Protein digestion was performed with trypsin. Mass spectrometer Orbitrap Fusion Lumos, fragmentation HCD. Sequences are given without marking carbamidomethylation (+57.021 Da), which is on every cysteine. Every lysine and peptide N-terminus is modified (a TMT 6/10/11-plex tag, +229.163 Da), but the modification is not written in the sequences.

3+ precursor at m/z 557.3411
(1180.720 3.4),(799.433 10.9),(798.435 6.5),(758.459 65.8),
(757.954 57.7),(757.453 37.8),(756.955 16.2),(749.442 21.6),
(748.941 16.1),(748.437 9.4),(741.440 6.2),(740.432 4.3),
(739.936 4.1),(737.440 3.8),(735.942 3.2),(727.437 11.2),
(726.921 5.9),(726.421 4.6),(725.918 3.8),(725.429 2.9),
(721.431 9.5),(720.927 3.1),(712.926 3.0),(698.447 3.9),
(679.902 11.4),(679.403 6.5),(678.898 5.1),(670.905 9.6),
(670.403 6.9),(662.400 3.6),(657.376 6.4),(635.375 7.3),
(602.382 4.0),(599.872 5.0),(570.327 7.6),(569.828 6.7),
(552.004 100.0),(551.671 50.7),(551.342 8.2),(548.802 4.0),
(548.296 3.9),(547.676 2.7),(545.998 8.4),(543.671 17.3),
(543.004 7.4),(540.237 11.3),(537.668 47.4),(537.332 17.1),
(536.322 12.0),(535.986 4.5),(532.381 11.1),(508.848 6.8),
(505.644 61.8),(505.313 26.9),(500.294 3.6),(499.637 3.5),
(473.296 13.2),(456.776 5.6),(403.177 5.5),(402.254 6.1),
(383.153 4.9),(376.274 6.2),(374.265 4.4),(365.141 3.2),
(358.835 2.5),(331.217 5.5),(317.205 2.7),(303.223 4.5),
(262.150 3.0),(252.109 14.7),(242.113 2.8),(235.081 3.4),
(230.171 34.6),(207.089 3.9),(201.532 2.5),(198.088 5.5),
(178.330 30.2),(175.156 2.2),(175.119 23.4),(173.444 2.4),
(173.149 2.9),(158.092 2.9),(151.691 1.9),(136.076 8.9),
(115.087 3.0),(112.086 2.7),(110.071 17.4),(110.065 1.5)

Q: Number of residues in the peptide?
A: The peptide is 11 residues long.

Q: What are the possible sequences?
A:
1. TAAPSVRPEKR (confidence 99%)

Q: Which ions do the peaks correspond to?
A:
immonium R-NH3 112.09
y1-NH3 158.09
y1 175.12
whole tag 230.17
a1 303.22
b1 331.22
a2 374.27
b2 402.25
b7²⁺ 456.78
b3 473.30
y2 532.38
parent-H2O³⁺ 551.34
parent-NH3³⁺ 551.67
parent-NH3³⁺+i 552.00
b9²⁺ 569.83
b9²⁺+i 570.33
b5 657.38
y10²⁺ 670.40
y10²⁺+i 670.91
b10-NH3²⁺ 739.94
b10-NH3²⁺+i 740.43
y4-NH3 741.44

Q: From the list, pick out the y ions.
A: y1, y2 and y10.